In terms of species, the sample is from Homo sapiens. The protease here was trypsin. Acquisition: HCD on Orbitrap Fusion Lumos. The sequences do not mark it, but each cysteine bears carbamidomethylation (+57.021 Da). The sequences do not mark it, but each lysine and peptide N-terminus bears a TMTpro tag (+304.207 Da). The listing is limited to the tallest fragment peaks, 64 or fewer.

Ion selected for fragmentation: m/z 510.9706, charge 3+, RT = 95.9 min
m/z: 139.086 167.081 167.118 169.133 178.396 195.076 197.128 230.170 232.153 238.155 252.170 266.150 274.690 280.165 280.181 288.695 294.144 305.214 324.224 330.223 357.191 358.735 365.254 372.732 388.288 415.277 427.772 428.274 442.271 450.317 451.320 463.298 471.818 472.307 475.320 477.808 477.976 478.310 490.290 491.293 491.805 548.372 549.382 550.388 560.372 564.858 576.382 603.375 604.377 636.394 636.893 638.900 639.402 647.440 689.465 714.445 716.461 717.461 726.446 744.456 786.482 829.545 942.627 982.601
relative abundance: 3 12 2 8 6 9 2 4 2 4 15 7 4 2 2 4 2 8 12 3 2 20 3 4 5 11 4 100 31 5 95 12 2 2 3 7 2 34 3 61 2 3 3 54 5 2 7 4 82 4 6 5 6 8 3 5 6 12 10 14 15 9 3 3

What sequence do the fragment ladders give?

The precursor appears at m/z 510.9706 with charge 3+; its neutral mass is 1529.890 Da.

Series: y; read from: C-terminus; start: water plus a proton (19.018):
y1 451.320: +432.302 = K(+304.21)
y2 550.388: +99.068 = V
y3 647.440: +97.052 = P
From the final y ion to the full peptide (MH+): 883.46 = an unresolved gap

The b ladder begins at 1.007 (a proton) and is read from the N-terminus:
b1 491.293: +490.286 = W with the terminal +304.21
b2 604.377: +113.084 = L/I
b3 717.461: +113.084 = L/I

Across the two ladders, b 717.461 to the complement of y 647.440: 167.00 = S(+79.97)

Result: WLIS[Phospho]PVK, 1529.887 Da (calculated). Note that the steps do not separate L from I.

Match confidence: 0.99
Peak labels: 169.133 (PV-CO internal); 197.128 (PV internal); 305.214 (whole tag); 324.224 (y3++); 358.735 (y4-H3PO4++); 415.277 (y5-H3PO4++); 451.320 (y1); 463.298 (a1); 471.818 (y6-H3PO4++); 478.310 (parent-H3PO4+++); 491.293 (b1); 550.388 (y2); 576.382 (a2); 604.377 (b2); 647.440 (y3); 689.465 (a3); 716.461 (y4-H3PO4); 717.461 (b3); 786.482 (b4-H3PO4); 829.545 (y5-H3PO4); 942.627 (y6-H3PO4); 982.601 (b6-H3PO4)